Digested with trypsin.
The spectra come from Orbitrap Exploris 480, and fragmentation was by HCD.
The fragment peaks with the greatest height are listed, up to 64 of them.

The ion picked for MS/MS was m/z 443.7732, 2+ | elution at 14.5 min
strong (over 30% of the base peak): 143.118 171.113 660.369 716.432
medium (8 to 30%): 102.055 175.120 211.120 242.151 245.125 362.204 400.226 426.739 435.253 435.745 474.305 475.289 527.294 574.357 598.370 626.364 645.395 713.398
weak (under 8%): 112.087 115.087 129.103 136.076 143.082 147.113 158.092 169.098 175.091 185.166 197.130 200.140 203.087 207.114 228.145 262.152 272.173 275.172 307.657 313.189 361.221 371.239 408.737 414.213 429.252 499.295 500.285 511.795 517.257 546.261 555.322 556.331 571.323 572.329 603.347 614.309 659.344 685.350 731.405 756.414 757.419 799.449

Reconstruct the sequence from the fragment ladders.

In neutral form, the 2+ precursor at m/z 443.7732 has a mass of 885.532 Da.

We read the y series from the C-terminus, starting from water plus a proton (19.018):
y1 147.113: +128.095 = K
y? 275.172: +128.059 = maybe Q, or A + G; order not shown
y? 362.204: +87.032 = S
y? 475.289: +113.085 = L/I
y? 574.357: +99.068 = V
y? 645.395: +71.038 = A
y? 716.432: +71.037 = A
Subtract the last y ion from the whole peptide (MH+): 170.11 = maybe A + V, or G + L/I; order not shown

b ladder as read from the N-terminus, with a proton (1.007) as the base:
b2 171.113: +170.106 = maybe A + V, or G + L/I; order not shown
b3 242.151: +71.038 = A
b4 313.189: +71.038 = A

What the steps support is [170.106 Da]AAVLS[128.059 Da]K; they leave the rest open. I and L are not distinguished.

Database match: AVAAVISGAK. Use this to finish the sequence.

170.106: AV, 170.106 by calculation
128.059: GA, 128.059 by calculation
Total: 885.528 Da calculated, 885.532 Da from the precursor.

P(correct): 99%
Interpreted peaks: 115.087 [internal AA-CO] | 129.103 [y1-H2O] | 143.082 [internal AA] | 143.118 [a2] | 147.113 [y1] | 171.113 [b2] | 200.140 [y2-H2O] | 242.151 [b3] | 275.172 [y3] | 313.189 [b4] | 362.204 [y4] | 475.289 [y5] | 574.357 [y6] | 645.395 [y7] | 716.432 [y8]
Probably mixed in: ARVVEAEAEVPR/3 at m/z 442.58, with 175.120 [y1] | 228.145 [b2] | 272.173 [y2] | 371.239 [y3] | 500.285 [y4] | 571.323 [y5] | 626.364 [b6]